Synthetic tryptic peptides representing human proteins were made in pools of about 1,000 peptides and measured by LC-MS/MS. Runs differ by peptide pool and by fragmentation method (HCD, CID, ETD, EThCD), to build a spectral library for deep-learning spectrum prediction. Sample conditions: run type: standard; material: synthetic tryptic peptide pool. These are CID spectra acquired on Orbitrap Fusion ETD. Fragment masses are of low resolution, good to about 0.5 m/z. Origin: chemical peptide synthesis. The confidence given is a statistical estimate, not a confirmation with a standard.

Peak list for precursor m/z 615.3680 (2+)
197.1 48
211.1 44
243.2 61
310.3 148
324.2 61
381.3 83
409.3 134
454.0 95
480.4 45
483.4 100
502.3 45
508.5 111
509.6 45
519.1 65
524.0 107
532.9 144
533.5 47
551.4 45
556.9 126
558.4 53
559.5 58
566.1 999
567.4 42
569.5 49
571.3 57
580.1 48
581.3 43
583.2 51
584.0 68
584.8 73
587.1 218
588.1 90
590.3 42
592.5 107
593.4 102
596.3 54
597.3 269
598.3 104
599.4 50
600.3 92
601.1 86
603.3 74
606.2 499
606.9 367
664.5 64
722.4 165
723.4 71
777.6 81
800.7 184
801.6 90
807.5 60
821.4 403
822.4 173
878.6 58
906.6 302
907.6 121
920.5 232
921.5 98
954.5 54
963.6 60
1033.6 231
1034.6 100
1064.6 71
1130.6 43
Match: VPLVVRLEGTF
Probability: 99%
Chemical formula: C58H96N14O15 | Calculated mass: 1228.7180 Da | Error: +2.8 ppm | Matched intensity: 61% | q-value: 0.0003 | Neutral mass: 1228.721 Da | Termini: one end was not made by the enzyme
Fragment matches: 197.1 b(2); 310.3 b(3); 324.2 y(3); 381.3 a(4); 409.3 b(4); 454.0 b(8)^2; 480.4 a(5); 508.5 b(5); 509.6 b(5) iso1; 532.9 b(10)^2; 556.9 y(10)-H2O^2; 566.1 y(10)^2; 606.2 parent-H2O^2; 664.5 b(6); 722.4 y(6); 723.4 y(6) iso1; 777.6 b(7); 821.4 y(7); 822.4 y(7) iso1; 878.6 a(8); 906.6 b(8); 907.6 b(8) iso1; 920.5 y(8); 921.5 y(8) iso1; 963.6 b(9); 1033.6 y(9); 1034.6 y(9) iso1; 1064.6 b(10); 1130.6 y(10)